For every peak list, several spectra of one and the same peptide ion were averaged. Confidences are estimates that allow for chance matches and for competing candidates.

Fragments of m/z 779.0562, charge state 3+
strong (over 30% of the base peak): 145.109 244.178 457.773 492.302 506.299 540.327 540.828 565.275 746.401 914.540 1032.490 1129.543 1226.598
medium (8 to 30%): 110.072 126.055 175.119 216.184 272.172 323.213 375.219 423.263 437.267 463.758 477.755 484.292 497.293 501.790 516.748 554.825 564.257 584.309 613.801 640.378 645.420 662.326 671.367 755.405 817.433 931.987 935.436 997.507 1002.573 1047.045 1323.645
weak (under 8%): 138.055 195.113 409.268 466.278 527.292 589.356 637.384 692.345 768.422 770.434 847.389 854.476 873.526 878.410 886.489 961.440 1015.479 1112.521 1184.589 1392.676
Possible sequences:
1. (+144.10)-VMPTK(+144.10)S(+79.97)PPPPGGGSLGMNSR: 0.98
Monoisotopic mass: 2334.1469 Da
Intensity explained: 64%
Bond coverage: 11 of 19
Source protein: Myocyte-specific enhancer factor 2A (Mef2a, Q60929)
Protein positions: 248-267
Protein's organism: Mus musculus
Marked peaks: 1032.49 y11, 506.30 b7-H3PO4^2, 1129.54 y12, 565.28 y12^2, 457.77 b6-H3PO4^2, 914.54 b6-H3PO4, 145.11 intact tag, 746.40 parent-H3PO4^3, 1226.60 y13, 244.18 b1, 931.99 y18-H3PO4^2, 613.80 y13^2, 1323.65 y14, 662.33 y14^2, 935.44 y10, 997.51 y19-H3PO4^2, 516.75 y11^2, 375.22 b2, 216.18 a1, 175.12 y1, 423.26 b5^2, 554.83 b8-H3PO4^2, 564.26 y5, 878.41 y9, 1112.52 y12-NH3, 1392.68 y15-H3PO4, 195.11 internal PP

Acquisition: Sample organism: Mus musculus. The experiment used HCD for fragmentation.